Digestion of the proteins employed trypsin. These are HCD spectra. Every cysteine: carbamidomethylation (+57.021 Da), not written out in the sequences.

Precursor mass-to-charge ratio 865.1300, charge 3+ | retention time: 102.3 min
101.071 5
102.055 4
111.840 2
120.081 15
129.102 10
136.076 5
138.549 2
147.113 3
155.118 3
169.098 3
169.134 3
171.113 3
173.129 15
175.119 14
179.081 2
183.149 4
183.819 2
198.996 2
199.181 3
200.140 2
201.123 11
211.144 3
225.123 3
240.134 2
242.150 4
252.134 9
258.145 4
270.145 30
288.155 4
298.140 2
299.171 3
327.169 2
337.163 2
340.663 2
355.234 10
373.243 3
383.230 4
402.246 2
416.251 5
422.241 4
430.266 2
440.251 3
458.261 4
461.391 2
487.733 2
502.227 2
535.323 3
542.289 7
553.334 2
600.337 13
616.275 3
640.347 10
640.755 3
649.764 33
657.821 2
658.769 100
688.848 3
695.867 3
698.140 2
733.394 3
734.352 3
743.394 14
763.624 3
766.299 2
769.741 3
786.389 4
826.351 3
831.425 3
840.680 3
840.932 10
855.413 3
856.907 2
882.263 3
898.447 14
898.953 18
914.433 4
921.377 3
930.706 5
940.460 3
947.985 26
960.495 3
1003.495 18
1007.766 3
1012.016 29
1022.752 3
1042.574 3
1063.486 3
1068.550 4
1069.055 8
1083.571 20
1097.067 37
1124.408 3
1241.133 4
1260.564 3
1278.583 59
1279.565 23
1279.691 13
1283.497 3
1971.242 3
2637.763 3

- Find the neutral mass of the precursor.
  M = (m/z − 1.00728) × 3 = 2592.368 Da.

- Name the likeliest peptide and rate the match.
  LSSIGIQVDCIQPVPKEEPSPATK
Match probability: 90%

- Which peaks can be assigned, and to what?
  1097.067 is y20^2; 270.145 is b3-H2O; 1012.016 is y18^2; 947.985 is y17^2; 1083.571 is y10; 1003.495 is y18-NH3^2; 898.953 is y16^2 M+1; 173.129 is a2; 898.447 is y16^2; 600.337 is y6; 1279.691 is y12; 201.123 is b2; 129.102 is y1-H2O; 640.347 is y12^2; 840.932 is y15^2; 1069.055 is y19^2 M+1; 542.289 is y10^2; 101.071 is immonium Q; 416.251 is y4; 383.230 is b4-H2O; 1068.550 is y19^2; 288.155 is b3; 102.055 is immonium E; 258.145 is int(SIG); 458.261 is b5; 422.241 is int(QPVP); 440.251 is b5-H2O; 147.113 is y1; 695.867 is y13-NH3^2; 299.171 is int(GIQ); 430.266 is a5; 240.134 is int(SIG-H2O); 553.334 is b6-H2O

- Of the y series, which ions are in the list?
  y1, y4, y6, y10, y12, y15, y16, y17, y18, y19 and y20.

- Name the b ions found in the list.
  b2, b3 and b5.